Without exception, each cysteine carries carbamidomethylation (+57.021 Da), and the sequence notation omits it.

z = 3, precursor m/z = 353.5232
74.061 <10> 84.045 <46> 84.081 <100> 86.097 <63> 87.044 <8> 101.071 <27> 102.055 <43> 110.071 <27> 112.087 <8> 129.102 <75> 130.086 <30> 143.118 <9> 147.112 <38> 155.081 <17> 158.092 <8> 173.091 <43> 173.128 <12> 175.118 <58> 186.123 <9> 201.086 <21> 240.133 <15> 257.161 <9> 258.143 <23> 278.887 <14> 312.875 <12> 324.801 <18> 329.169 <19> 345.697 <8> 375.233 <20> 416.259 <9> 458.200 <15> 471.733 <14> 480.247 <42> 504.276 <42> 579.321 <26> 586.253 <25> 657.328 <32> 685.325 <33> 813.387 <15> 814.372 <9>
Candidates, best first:
* VGERDQVQK, 90%
Chemical formula: C43H75N15O16
Precursor mass error: -3.6 ppm
Intensity explained: 52%
Organism: Nitrospira moscoviensis
Residues the ladder does not order: G2-Q6, V7-Q8
Peaks accounted for: y1 at 147.112; y1++ at 74.061; y8++ at 480.247; b6 at 685.325; y1-NH3 at 130.086; y2-H2O at 257.161; y8-NH3++ at 471.733; a2 at 129.102; a3 at 258.143; a6 at 657.328; internal-GERD at 458.200; imm(E-H2O) at 84.045; imm(K-NH3) at 84.081; imm(Q) at 101.071; imm(E) at 102.055; imm(R-NH3) at 112.087

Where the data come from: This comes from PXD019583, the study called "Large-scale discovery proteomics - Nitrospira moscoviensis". Source organism: Nitrospira moscoviensis. Sample conditions: run type: fraction series; strain: M-1; genome: NZ_CP011801.1; material: cells; medium: NOB mineral salts medium with nitrite; setting: membrane bioreactor, steady state; extract: soluble protein fraction, high pH reversed-phase fractionated; fraction: high pH fraction 8. Protease for the digest: trypsin. Data acquired on Q Exactive.